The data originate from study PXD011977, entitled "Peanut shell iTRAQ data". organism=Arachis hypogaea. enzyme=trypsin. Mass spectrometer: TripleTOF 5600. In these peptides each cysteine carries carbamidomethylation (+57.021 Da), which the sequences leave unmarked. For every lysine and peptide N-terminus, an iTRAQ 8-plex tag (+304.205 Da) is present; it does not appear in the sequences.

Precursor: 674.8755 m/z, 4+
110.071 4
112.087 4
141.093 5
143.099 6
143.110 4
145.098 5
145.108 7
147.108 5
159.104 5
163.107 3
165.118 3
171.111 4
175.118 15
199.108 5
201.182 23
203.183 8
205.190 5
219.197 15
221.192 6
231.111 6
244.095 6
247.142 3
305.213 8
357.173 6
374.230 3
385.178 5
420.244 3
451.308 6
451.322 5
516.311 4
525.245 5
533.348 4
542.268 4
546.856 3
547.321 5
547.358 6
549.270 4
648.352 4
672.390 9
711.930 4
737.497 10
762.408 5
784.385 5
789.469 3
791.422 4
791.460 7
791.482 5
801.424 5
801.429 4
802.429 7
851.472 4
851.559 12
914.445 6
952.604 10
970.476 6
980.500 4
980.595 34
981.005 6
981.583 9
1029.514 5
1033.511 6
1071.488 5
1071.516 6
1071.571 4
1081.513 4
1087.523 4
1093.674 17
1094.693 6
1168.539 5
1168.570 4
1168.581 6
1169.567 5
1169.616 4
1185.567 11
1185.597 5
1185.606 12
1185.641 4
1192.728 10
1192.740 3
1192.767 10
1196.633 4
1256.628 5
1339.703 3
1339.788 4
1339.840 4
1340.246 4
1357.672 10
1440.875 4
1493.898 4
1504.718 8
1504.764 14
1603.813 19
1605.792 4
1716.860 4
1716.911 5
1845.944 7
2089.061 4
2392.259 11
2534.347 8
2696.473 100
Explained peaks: y1 = 175.118, y5 = 672.390, y6 = 801.429, y10 = 1185.597, y11 = 1256.628, y12 = 1357.672, y13 = 1504.764, y14 = 1603.813, y15 = 1716.911, y16 = 1845.944, y17++ = 980.500, b2 = 851.559, b3 = 980.595, b4 = 1093.674, b5 = 1192.740, b6 = 1339.840, b7 = 1440.875, y8-NH3 = 970.476, y9-NH3 = 1071.516, y10-NH3 = 1168.570, b7-H2O++ = 711.930, b8-H2O = 1493.898, a3 = 952.604, imm(R-NH3) = 112.087, whole tag = 305.213, y17++ M+1 = 981.005, y10-NH3 M+1 = 1169.567
Interpretation: KNEIVFTAPTGEEINNRR, firm
Modified residues: only the fixed ones; Chemical formula: C103[13C]14H194N34[15N]2O36; Calculated monoisotopic mass: 2695.4867 Da; Mass error: -5.1 ppm; Protein: MBD domain-containing protein (Ahy_B01g055378, A0A445AW10); Observed mass: 2695.473 Da; Stretches of unproven order: P9-E12, I14-R17